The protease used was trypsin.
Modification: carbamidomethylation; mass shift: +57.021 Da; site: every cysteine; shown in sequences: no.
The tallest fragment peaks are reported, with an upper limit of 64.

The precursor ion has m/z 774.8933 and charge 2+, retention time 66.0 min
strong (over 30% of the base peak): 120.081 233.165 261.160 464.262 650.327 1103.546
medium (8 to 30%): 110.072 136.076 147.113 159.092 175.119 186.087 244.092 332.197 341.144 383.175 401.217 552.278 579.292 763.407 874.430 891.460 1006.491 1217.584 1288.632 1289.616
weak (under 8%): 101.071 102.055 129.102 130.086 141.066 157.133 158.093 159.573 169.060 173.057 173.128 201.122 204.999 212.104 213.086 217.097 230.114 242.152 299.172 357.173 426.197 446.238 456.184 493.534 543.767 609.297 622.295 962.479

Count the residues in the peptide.
The peptide is 14 residues long.

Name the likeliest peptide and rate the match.
FLANPDQLADAFAR [99%]

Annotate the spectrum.
mz,ion
1103.546,y10
233.165,a2
261.160,b2
120.081,immonium F
464.262,y4
650.327,y6
891.460,y8
763.407,y7
552.278,y10++
1288.632,y12
579.292,y5
175.119,y1
1217.584,y11
1006.491,y9
332.197,b3
341.144,internal-PDQ
874.430,y8-NH3
244.092,internal-DQ
186.087,internal-AN
299.172,internal-LAN
101.071,immonium Q
446.238,b4
609.297,y11++
158.093,y1-NH3
213.086,internal-PD
543.767,y10-NH3++
212.104,internal-NP

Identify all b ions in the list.
b2, b3 and b4.

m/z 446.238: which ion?
m/z 446.238: b4, the first 4 residues (FLAN), charge 1+.